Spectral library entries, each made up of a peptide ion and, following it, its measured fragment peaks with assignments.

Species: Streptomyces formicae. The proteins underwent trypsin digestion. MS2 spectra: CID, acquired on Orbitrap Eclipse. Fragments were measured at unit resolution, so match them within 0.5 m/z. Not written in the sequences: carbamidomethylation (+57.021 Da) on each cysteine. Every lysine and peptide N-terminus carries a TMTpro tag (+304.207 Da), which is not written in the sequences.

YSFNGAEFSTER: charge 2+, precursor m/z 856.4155
440.3 12 a1+
468.3 34 b1+
555.3 21 b2+
610.8 6
639.3 55 y5+
702.4 18 b3+
704.4 7
751.3 7 y6-NH3+
760.2 9
768.4 7 y6+
790.4 8
795.4 8
809.5 8
811.5 8
815.3 8
816.4 19 b4+
816.9 7
820.6 9
821.0 9
821.5 20 y7-H2O+
822.3 10
823.5 12
825.4 12
826.0 8
829.6 7
833.0 21
834.4 23
834.8 8
835.6 20
838.5 43
841.5 14
843.9 9
847.4 59 p-H2O++
848.1 39
879.3 9 y8-NH3+
896.4 25 y8+
944.5 21 b6+
950.0 7
993.7 7
1010.4 17 y9+
1056.5 7 b7-NH3+
1073.6 77 b7+
1157.6 23 y10+
1220.6 27 b8+
1244.6 90 y11+
1245.7 14 y11+ iso1
1307.7 12 b9+
1407.7 14
1408.6 6
1482.6 20
1519.7 8 b11-H2O+
1537.7 45 b11+
1538.7 9 b11+ iso1
1539.7 9
1550.7 26
1551.7 100
1552.1 6
1552.7 41
1553.7 41
1554.7 87
1555.7 85
1556.7 80
1557.8 87
1558.7 13
Assignment confidence: 99%

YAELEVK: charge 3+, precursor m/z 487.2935
243.1 5
275.7 16 y2++
331.2 5
340.2 8 y3++
375.2 5
388.1 5
391.3 20 b4++
391.8 3
396.8 5 y4++
400.2 6
400.7 5
427.1 3
442.2 3
444.0 2
444.4 2
446.1 3
446.6 3
448.3 2
450.4 15
451.4 100 y1+
452.3 20 y1+ iso1
452.7 3
453.2 4
454.2 3
455.1 3
455.7 74 b5++
456.3 19
457.3 2
459.1 3
462.8 2
469.2 21
470.2 10
470.8 2
471.8 3
473.1 3
475.6 4
478.1 5
478.4 6
478.8 3
481.6 3
504.7 4
505.3 56 b6++
505.9 13
509.3 3
550.4 39 y2+
551.3 5 y2+ iso1
564.7 3
565.2 3
570.3 4
573.2 5
573.7 10
574.3 3
609.2 4
652.5 3
665.3 3
668.4 16 b3+
669.3 4 b3+ iso1
674.4 3
679.4 6 y3+
712.3 4
781.5 13 b4+
782.5 3 b4+ iso1
910.5 27 b5+
911.5 8 b5+ iso1
Assignment confidence: 98%

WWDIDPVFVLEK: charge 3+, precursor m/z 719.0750
262.1 2
331.2 5
451.3 27 y1+
452.3 3 y1+ iso1
488.3 11
488.8 5
497.3 9
497.8 3
519.4 6
559.3 6
562.3 5 y2-H2O+
568.5 4 y7++
571.0 23
580.4 31 y2+
581.4 5 y2+ iso1
589.2 7
609.0 14 b7++
618.8 2
628.0 7
653.4 5
653.9 5
658.3 14
659.3 5
662.0 4
662.4 100
662.9 64
666.4 48
667.4 12
675.4 3 y3-H2O+
682.4 17 y9++ or b8++
683.0 12
684.4 3
693.5 18 y3+
694.4 3 y3+ iso1
696.4 5
701.3 11
702.3 3
705.4 8
709.9 3
731.9 32 b9++
732.4 17
754.3 2
771.4 7
772.3 4
788.4 25 b10++
789.0 18
792.5 5
853.0 9 b11++
853.5 9
864.6 4
905.5 3 b4+
954.9 2
993.6 21
994.6 8
1020.5 8 b5+
1021.5 3 b5+ iso1
1140.7 4
1141.6 2
1157.6 2
1216.6 8 b7+
1217.6 3 b7+ iso1
1323.7 14
1324.7 9
1363.7 3 b8+
Assignment confidence: 99%

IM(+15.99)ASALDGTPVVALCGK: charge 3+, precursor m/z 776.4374
451.3 54 y1+
508.3 77 y2+
509.3 12 y2+ iso1
574.3 35 y8++
574.9 12
580.4 49
582.1 10
590.8 32 b9++
591.4 24
640.3 12
648.3 11
651.5 22
662.4 10
663.5 11
668.4 100 y3+
679.9 11
688.9 14 b11++
722.4 15
722.9 13
727.5 11
729.4 12
738.4 46 b12++
739.0 34
748.5 31
750.0 17
758.4 16
758.8 11
762.4 19
764.4 14
764.8 27
765.4 15
781.5 15 y4+
790.5 17
791.4 11
794.4 14 b5+
803.3 14
815.3 17
821.3 11
821.8 11
830.5 78 b14++
831.0 49
833.4 10
838.8 20
839.4 13
852.5 33 y5+
868.9 10
874.3 19
874.8 21
901.4 11
907.5 17 b6+
910.4 20 b15++
910.9 14
930.4 11
938.9 27
939.5 14
1022.5 14 b7+
1027.5 14
1066.0 10
1086.0 13
1086.6 10
1147.7 27 y8+
1148.6 11 y8+ iso1
1180.6 69 b9+
1181.6 29 b9+ iso1
Assignment confidence: 99%

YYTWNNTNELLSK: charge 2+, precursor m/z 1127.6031
440.3 12 a1+
451.4 29 y1+
468.3 33 b1+
538.4 52 y2+
539.3 18 y2+ iso1
631.3 34 b2+
651.5 32 y3+
652.4 16 y3+ iso1
732.5 27 b3+
733.5 22
746.3 9
764.6 28 y4+
765.5 13 y4+ iso1
893.6 10 y5+
894.5 9
900.5 9 b4-H2O+
918.5 22 b4+
919.5 14 b4+ iso1
1007.6 17 y6+
1008.5 10 y6+ iso1
1013.6 10
1032.5 25 b5+
1033.5 24
1097.6 12
1102.0 13
1106.1 21
1108.6 25 y7+
1109.7 11 y7+ iso1
1110.1 22
1110.6 50
1111.0 28
1111.5 8
1146.5 11 b6+
1147.5 20
1222.7 19 y8+
1223.6 22
1247.6 12 b7+
1248.6 15
1320.8 11
1336.7 29 y9+
1337.8 58
1361.6 9 b8+
1362.6 20
1490.6 17 b9+
1491.7 48
1492.7 9
1522.8 21 y10+
1523.9 43
1603.8 22 b10+
1604.8 67
1605.7 15
1623.9 19 y11+
1624.9 50
1625.9 9
1700.8 10
1716.9 24 b11+
1717.9 100
1718.7 10
1769.9 12 y12-NH3+
1787.0 22 y12+
1787.9 64
1788.9 11
1804.9 36
1950.9 10
Assignment confidence: 99%

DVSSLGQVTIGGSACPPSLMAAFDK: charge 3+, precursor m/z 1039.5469
546.5 8
566.4 13 y2+
587.4 15
643.9 34
644.4 31
652.9 7 b10++
681.5 8 b11++
690.9 54 y10++
691.5 69
713.4 19 y3+
714.3 7 y3+ iso1
753.4 8 b13++
754.1 9
770.9 17 y11++
771.4 17
771.9 7
780.0 18 b14-H2O++
780.4 18
784.5 11 y4+
785.5 7 y4+ iso1
789.0 7 b14++
806.5 14 b5+
855.4 21 y5+
856.5 10 y5+ iso1
859.9 8 b15-H2O++
860.4 8
868.9 9 b15++
869.4 18
869.9 6
907.0 18 y15++
907.5 16
908.0 7
986.5 16 y6+
991.5 8 b7+
1005.2 6 y17-H2O++
1014.5 8 y17++
1090.6 26 b8+
1091.6 20 b8+ iso1
1131.5 9
1132.0 23 b20++
1132.5 6
1167.6 7 b21++
1191.6 11 b9+
1192.6 7 b9+ iso1
1203.1 8
1276.7 9
1304.7 44 b10+
1305.7 30 b10+ iso1
1306.7 8
1362.7 10 y10-H2O+
1380.8 100 y10+
1381.8 95 y10+ iso1
1382.7 24
1419.8 7
1540.8 24 y11+
1541.8 30
1542.8 9
1576.8 13 b14+
1577.9 13 b14+ iso1
1736.8 31 b15+
1737.9 38
1738.9 16
1812.8 6 y15+
1813.9 8 y15+ iso1
Assignment confidence: 99%